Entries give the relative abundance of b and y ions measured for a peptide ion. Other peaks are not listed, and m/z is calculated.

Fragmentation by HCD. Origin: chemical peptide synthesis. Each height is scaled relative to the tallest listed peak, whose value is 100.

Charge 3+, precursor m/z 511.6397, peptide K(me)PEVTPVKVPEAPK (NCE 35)
(147.113 9.0) y1+, (240.171 9.0) b2+, (244.166 57.0) y2+, (271.153 13.0) y5++, (285.168 3.0) b5++,
(315.203 27.0) y3+, (320.687 1.0) y6++, (333.695 2.0) b6++, (369.213 8.0) b3+, (384.734 3.0) y7++,
(444.245 5.0) y4+, (447.276 1.0) b8++, (468.282 14.0) b4+, (482.795 8.0) y9++, (496.811 19.0) b9++,
(533.319 2.0) y10++, (541.298 100.0) y5+, (545.337 1.0) b10++, (569.329 63.0) b5+, (609.858 3.0) b11++,
(640.366 27.0) y6+, (645.377 4.0) b12++, (666.382 4.0) b6+, (695.901 5.0) y13++, (765.451 60.0) b7+,
(768.461 21.0) y7+, (867.530 3.0) y8+, (893.545 13.0) b8+, (964.583 10.0) y9+, (992.614 4.0) b9+

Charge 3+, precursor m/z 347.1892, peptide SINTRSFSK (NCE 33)
(147.113 100.0) y1+, (201.123 21.0) b2+, (234.145 56.0) y2+, (312.677 4.0) y5++, (363.201 16.0) y6++,
(420.222 57.0) y7++, (468.245 9.0) y4+, (476.764 6.0) y8++, (624.346 16.0) y5+, (725.394 28.0) y6+,
(806.416 4.0) b7+, (839.437 23.0) y7+

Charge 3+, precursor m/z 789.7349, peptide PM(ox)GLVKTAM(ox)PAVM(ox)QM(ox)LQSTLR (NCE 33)
(175.119 52.0) y1+, (245.095 72.0) b2+, (288.203 8.0) y2+, (302.117 24.0) b3+, (389.251 8.0) y3+,
(415.201 76.0) b4+, (476.283 84.0) y4+, (514.269 48.0) b5+, (529.772 8.0) b10++, (565.291 52.0) b11++,
(570.281 12.0) y9++, (604.341 68.0) y5+, (614.825 28.0) b12++, (642.364 12.0) b6+, (703.860 36.0) y12++,
(717.425 100.0) y6+, (814.449 24.0) b8+, (864.461 48.0) y7+, (961.485 40.0) b9+, (992.519 52.0) y8+,
(1139.555 56.0) y9+, (1238.623 28.0) y10+, (1406.713 8.0) y12+

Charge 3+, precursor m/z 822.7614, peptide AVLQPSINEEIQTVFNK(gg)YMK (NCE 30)
(147.113 8.0) y1+, (171.113 32.0) b2+, (278.153 4.0) y2+, (284.197 24.0) b3+, (412.255 16.0) b4+,
(441.217 6.0) y3+, (683.354 7.0) y4+, (797.397 13.0) y5+, (879.430 5.0) y13++, (944.466 37.0) y6+,
(979.488 7.0) y15++, (1028.014 100.0) y16++, (1043.534 19.0) y7+, (1081.552 5.0) b10+, (1144.582 22.0) y8+,
(1272.641 17.0) y9+, (1385.725 6.0) y10+, (1514.767 4.0) y11+, (1757.853 3.0) y13+